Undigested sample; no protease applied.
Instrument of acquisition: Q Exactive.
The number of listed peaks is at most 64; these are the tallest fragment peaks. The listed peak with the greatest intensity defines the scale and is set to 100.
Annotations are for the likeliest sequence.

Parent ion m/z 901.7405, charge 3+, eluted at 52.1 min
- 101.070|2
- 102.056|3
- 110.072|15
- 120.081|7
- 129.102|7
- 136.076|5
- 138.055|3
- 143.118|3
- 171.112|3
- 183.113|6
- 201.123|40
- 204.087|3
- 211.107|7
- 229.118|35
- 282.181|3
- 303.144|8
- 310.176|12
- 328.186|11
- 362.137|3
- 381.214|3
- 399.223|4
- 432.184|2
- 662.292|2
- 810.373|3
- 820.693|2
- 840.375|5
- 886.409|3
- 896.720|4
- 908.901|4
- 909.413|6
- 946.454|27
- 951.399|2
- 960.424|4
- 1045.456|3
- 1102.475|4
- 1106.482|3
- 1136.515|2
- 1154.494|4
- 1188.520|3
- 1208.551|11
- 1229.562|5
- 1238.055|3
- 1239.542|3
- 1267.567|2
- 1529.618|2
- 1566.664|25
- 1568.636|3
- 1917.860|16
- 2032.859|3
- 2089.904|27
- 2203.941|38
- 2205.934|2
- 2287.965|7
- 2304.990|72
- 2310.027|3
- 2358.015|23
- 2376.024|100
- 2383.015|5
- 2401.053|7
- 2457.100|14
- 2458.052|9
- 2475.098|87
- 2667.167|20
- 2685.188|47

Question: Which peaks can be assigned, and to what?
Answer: 303.144 y2 | 432.184 y3 | 662.292 y5 | 946.454 y7 | 1208.551 y9 | 1566.664 y13 | 840.375 y14++ | 908.901 y15++ | 1917.860 y16 | 2032.859 y17 | 2089.904 y18 | 1045.456 y18++ | 2203.941 y19 | 1102.475 y19++ | 2304.990 y20 | 2376.024 y21 | 1188.520 y21++ | 2475.098 y22 | 1238.055 y22++ | 229.118 b2 | 328.186 b3 | 399.223 b4 | 1136.515 b21++ | 2401.053 b22 | 2287.965 y20-NH3 | 2358.015 y21-H2O | 2457.100 y22-H2O | 2458.052 y22-NH3 | 211.107 b2-H2O | 310.176 b3-H2O | 381.214 b4-H2O | 102.056 a1 | 201.123 a2 | 143.118 internal VA-CO | 171.112 internal VA | 101.070 immonium Q | 110.072 immonium H | 120.081 immonium F

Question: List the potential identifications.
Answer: EVVATNGDTHLGGEDFDQRVMEHF
Est. probability: 99%

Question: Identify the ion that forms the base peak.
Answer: Identity of m/z 2376.024: y21 - the last 21 residues (ATNGDTHLGGEDFDQRVMEHF), charge 1+.

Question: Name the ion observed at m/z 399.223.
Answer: m/z 399.223, ion b4, the first 4 residues (EVVA), charge 1+.

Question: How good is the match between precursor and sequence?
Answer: The deviation from the calculated m/z of 901.7416 is -1.3 ppm.

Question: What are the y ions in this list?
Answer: y2, y3, y5, y7, y9, y13, y14, y15, y16, y17, y18, y19, y20, y21 and y22.